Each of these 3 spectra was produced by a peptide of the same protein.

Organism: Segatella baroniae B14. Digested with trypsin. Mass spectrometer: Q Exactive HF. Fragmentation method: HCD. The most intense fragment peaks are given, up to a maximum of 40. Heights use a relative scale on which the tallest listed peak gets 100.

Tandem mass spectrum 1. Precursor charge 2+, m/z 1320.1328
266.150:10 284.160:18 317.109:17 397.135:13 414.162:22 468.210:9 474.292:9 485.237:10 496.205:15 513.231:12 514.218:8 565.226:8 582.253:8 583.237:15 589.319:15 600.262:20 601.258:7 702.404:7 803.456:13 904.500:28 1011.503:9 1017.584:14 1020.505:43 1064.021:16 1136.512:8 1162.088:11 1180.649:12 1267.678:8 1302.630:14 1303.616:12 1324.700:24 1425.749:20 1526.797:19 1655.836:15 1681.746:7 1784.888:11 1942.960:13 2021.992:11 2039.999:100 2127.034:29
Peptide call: SDNPVSPGTEETTGSYITTIDDLVK - 99%
Peaks accounted for: [(266.150, "internal PVS-18"), (284.160, "internal PVS"), (317.109, "b3"), (397.135, "b4-17"), (414.162, "b4"), (474.292, "y4"), (485.237, "a5"), (496.205, "b5-17"), (513.231, "b5"), (514.218, "internal PGTEE"), (582.253, "b6-18"), (583.237, "b6-17"), (589.319, "y5"), (600.262, "b6"), (702.404, "y6"), (803.456, "y7"), (904.500, "y8"), (1011.503, "y19-18^2+"), (1017.584, "y9"), (1020.505, "y19^2+"), (1064.021, "y20^2+"), (1162.088, "y22^2+"), (1180.649, "y10"), (1267.678, "y11"), (1324.700, "y12"), (1425.749, "y13"), (1526.797, "y14"), (1655.836, "y15"), (1784.888, "y16"), (1942.960, "y18"), (2021.992, "y19-18"), (2039.999, "y19"), (2127.034, "y20")]

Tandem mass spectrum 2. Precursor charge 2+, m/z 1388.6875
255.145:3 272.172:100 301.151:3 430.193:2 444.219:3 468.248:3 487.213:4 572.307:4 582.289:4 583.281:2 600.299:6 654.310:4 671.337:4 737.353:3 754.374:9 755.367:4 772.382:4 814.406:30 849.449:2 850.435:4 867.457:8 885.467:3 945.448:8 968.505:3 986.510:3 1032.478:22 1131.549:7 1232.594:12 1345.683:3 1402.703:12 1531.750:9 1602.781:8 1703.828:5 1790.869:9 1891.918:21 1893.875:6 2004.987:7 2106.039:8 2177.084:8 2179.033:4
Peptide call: NSVEGIATITSTAEGLTVSMPSSVGDPR - 99%
Peaks accounted for: [(255.145, "y2-17"), (272.172, "y2"), (301.151, "b3"), (430.193, "b4"), (444.219, "y4"), (487.213, "b5"), (572.307, "a6"), (582.289, "b6-18"), (600.299, "b6"), (654.310, "b7-17"), (671.337, "b7"), (754.374, "b8-18"), (772.382, "b8"), (814.406, "y8"), (867.457, "b9-18"), (885.467, "b9"), (945.448, "y9"), (968.505, "b10-18"), (986.510, "b10"), (1032.478, "y10"), (1131.549, "y11"), (1232.594, "y12"), (1345.683, "y13"), (1402.703, "y14"), (1531.750, "y15"), (1602.781, "y16"), (1703.828, "y17"), (1790.869, "y18"), (1891.918, "y19"), (2004.987, "y20"), (2106.039, "y21"), (2177.084, "y22")]

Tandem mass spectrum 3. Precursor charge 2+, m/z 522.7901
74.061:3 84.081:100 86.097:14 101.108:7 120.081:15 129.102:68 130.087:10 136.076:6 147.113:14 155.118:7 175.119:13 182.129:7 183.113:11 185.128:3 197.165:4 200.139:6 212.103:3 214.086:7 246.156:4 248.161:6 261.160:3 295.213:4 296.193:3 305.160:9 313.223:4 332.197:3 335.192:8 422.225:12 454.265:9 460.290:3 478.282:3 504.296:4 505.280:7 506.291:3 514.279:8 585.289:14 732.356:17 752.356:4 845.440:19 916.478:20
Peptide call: KALFYSSTK - 99%
Peaks accounted for: [(74.061, "imm(T)"), (84.081, "imm(K-17)"), (86.097, "imm(L/I)"), (101.108, "a1"), (120.081, "imm(F)"), (129.102, "y1-18"), (130.087, "y1-17"), (136.076, "imm(Y)"), (147.113, "y1"), (182.129, "b2-18"), (183.113, "b2-17"), (185.128, "internal AL"), (200.139, "b2"), (248.161, "y2"), (261.160, "internal LF"), (295.213, "b3-18"), (296.193, "b3-17"), (313.223, "b3"), (332.197, "internal ALF"), (335.192, "y3"), (422.225, "y4"), (460.290, "b4"), (514.279, "parent-17^2+"), (585.289, "y5"), (732.356, "y6"), (845.440, "y7"), (916.478, "y8")]

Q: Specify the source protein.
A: Putative lipoprotein (PBR_1569, D8DU09).

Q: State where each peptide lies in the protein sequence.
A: SDNPVSPGTEETTGSYITTIDDLVK (29-53), KALFYSSTK (157-165), NSVEGIATITSTAEGLTVSMPSSVGDPR (327-354).

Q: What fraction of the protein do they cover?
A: A total of 62 of 357 residues (17%).